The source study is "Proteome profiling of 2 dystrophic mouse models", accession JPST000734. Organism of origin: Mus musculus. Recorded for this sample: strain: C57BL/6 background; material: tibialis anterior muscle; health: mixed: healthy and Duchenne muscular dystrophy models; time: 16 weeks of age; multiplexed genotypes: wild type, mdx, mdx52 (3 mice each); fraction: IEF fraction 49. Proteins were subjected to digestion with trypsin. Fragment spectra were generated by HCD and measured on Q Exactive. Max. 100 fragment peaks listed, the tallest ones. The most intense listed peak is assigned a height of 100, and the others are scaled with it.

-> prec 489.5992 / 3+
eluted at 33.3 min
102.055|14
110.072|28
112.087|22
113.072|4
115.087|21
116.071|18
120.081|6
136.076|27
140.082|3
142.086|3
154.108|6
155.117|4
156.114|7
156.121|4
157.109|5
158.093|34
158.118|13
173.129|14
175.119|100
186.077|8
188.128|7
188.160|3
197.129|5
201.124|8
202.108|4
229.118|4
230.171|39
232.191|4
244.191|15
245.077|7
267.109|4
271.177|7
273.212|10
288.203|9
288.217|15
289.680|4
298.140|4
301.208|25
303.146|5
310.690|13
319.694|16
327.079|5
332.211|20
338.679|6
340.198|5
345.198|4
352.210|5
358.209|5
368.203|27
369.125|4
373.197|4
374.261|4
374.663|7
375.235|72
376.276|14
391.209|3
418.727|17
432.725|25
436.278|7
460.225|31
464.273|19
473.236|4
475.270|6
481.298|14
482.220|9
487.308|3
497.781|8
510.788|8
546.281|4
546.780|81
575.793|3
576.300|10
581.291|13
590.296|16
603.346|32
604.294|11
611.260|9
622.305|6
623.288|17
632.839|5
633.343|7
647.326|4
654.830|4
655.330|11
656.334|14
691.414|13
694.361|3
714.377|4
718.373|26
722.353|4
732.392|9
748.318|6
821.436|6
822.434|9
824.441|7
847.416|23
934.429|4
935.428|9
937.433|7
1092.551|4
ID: [TMT6plex]-AYRDELDSLR
How sure: very high, 99%
Calculated monoisotopic mass: 1465.7728 Da | Precursor error: +2.0 ppm | Backbone bonds with an ion: 8 of 9 | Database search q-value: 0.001
Peak identities: 175.119 y1, 288.203 y2, 375.235 y3, 603.346 y5, 732.392 y6, 847.416 y7, 301.208 b1, 464.273 b2, 310.690 b3^2, 368.203 b4^2, 432.725 b5^2, 1092.551 b7, 546.780 b7^2, 590.296 b8^2, 157.109 y1-H2O, 158.093 y1-NH3, 271.177 y2-NH3, 358.209 y3-NH3, 473.236 y4-NH3, 714.377 y6-H2O, 718.373 b4-NH3, 581.291 b8-H2O^2, 273.212 a1, 436.278 a2, 173.129 int(SL-CO), 201.124 int(SL), 229.118 int(LD), 245.077 int(DE), 102.055 E immonium, 112.087 R-NH3 immonium, 136.076 Y immonium, 230.171 tag ion